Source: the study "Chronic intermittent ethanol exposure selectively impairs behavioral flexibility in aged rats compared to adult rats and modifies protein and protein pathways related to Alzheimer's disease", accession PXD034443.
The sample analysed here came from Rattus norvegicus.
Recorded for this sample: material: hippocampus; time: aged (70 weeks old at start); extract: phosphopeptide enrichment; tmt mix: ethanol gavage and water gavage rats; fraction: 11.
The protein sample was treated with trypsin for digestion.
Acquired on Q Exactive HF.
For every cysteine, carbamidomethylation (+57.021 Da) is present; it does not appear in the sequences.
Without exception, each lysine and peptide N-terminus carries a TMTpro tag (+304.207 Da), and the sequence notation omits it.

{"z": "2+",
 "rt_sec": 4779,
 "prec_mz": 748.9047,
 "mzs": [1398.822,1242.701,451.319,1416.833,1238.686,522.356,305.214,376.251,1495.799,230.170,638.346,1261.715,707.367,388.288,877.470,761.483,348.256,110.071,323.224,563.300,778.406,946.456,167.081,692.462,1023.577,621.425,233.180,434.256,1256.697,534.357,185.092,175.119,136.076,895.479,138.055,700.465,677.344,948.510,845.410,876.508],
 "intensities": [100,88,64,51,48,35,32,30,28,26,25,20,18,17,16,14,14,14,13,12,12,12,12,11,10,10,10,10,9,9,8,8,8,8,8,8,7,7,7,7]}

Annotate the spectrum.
{"y1": 451.319, "y2": 522.356, "y3": 621.425, "y4": 692.462, "b1": 376.251, "b3": 638.346, "y5-H3PO4": 761.483, "y6-H3PO4": 876.508, "y7-H3PO4": 1023.577, "b4-H3PO4": 707.367, "b5-H3PO4": 778.406, "b6-H3PO4": 877.470, "b7-H3PO4": 948.510, "a1": 348.256, "cleaved tag": 305.214}

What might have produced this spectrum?
AFDS(ph)AVAK
Confidence: 99%

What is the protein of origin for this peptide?
MICOS complex subunit Mic60 (Immt, Q3KR86), residues 396 to 403.

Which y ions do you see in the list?
y1, y2, y3 and y4.

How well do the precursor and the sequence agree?
The computed m/z is 748.9039; the error is therefore +1.0 ppm.

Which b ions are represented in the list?
b1 and b3.